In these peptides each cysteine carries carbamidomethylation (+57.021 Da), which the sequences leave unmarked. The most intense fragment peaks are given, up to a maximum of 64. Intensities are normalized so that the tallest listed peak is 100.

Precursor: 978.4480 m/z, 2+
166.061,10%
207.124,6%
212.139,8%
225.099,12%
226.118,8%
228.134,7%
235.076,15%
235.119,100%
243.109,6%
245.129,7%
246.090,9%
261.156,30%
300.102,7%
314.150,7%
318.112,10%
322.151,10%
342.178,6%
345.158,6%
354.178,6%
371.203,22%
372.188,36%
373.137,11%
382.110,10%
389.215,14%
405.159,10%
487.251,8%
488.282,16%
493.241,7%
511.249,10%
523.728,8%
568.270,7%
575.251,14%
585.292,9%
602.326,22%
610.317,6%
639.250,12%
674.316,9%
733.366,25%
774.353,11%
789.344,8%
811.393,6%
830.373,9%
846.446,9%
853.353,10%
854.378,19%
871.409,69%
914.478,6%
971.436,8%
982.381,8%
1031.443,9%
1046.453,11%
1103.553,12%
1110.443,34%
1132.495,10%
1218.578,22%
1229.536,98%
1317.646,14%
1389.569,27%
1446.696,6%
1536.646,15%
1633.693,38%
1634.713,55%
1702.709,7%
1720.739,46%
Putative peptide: M[Oxidation]SM[Oxidation]KEVDEQIMNVQNK, probability 0.99
Formula: C78H134N22O30S3
Monoisotopic mass: 1954.8798 Da
Precursor mass error: +0.8 ppm
Explained intensity: 35%
Bonds covered: 13 of 15
Source protein: Tubulin beta chain (g.28965, A0A1B6FQ04)
Measured neutral mass: 1954.881 Da
Order not shown by the fragments: M1-S2, N15-K16
Explained peaks:
* 372.188 = y3-NH3
* 1110.443 = b9
* 261.156 = y2
* 733.366 = y6
* 1218.578 = y10
* 371.203 = y3-H2O
* 602.326 = y5
* 488.282 = y4
* 235.076 = b2
* 389.215 = y3
* 575.251 = b5-CH4SO
* 1317.646 = y11
* 639.250 = b5
* 1103.553 = y9
* 1046.453 = b9-CH4SO
* 373.137 = DEQ internal
* 382.110 = b3
* 318.112 = b3-CH4SO
* 674.316 = b6-CH4SO
* 846.446 = y7
* 789.344 = b7-CH4SO
* 982.381 = b8
* 342.178 = NVQ internal
* 345.158 = MNV internal
* 1446.696 = y12
Apparently also in the isolation window: PHSPFCPTCPPASCPSR, 2+, precursor 977.92. Ions: b2 235.119, b3 322.151, y7 774.353, y8 871.409, y9 1031.443, y10 1132.495, y11 1229.536, y12 1389.569, y13 1536.646, y14 1633.693

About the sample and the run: Sample conditions: organism: Cuerna striata; material: spermatostyles (pooled from several males); extract: SDS-PAGE gel slice, in-gel tryptic digest; fraction: gel slice 2. Digested with trypsin. Mass spectrometer: Orbitrap Fusion Lumos.